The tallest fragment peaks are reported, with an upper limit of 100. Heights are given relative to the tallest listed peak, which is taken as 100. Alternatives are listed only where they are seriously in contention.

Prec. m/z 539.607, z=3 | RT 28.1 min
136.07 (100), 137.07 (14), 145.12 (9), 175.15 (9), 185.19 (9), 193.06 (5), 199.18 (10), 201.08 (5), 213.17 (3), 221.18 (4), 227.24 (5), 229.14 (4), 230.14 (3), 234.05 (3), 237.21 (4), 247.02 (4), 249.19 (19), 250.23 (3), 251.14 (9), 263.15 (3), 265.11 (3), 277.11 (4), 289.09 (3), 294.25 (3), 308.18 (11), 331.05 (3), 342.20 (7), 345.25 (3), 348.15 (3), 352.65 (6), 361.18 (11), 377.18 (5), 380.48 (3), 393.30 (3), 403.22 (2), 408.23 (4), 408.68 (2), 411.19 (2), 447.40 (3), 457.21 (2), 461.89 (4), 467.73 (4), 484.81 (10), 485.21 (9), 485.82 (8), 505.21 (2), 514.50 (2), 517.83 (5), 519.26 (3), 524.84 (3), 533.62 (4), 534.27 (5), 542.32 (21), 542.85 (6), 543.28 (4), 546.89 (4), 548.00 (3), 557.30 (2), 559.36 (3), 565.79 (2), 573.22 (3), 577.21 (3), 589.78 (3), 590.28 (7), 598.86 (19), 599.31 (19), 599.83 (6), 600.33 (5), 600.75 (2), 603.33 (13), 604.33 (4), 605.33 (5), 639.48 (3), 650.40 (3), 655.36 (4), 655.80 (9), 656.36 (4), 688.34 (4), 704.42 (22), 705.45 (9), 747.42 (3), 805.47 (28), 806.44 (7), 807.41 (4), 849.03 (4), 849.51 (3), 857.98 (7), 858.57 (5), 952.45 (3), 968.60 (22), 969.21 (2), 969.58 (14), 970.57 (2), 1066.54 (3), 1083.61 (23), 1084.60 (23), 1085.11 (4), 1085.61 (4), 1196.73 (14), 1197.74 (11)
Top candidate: SGYILDYTTNKWR
Probability correct: 99%
PTMs: none
Theoretical neutral mass: 1615.7995 Da
Neutral mass: 1615.799 Da
Order not shown by the fragments: S1-G2, N10-K11
Fragment annotation:
mz,ion
175.15,y1+ +R
361.18,y2+ +W
603.33,y4+ +NK
704.42,y5+ +T
805.47,y6+ +T
968.60,y7+ +Y
484.81,y7++
1083.61,y8+ +D
542.32,y8++
1196.73,y9+ +L
598.86,y9++
655.80,y10++ +I
145.12,b2+ +SG
308.18,b3+ +Y
136.07,imm(Y)
604.33,y4+ iso1
705.45,y5+ iso1
806.44,y6+ iso1
1197.74,y9+ iso1

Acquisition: The origin of the sample is Chlamydomonas reinhardtii. Sample conditions: material: cells; genotype: expressing Venus-3xFLAG-tagged chloroplast protein; treatment: anti-FLAG affinity purification; medium: TP medium, air bubbling, 150 umol photons m-2 s-1 light; extract: FLAG pull-down eluate, in-gel tryptic digest. Proteins were cut into peptides with trypsin. Data were collected on Orbitrap Fusion Lumos. Fragment tolerance: 0.5 m/z.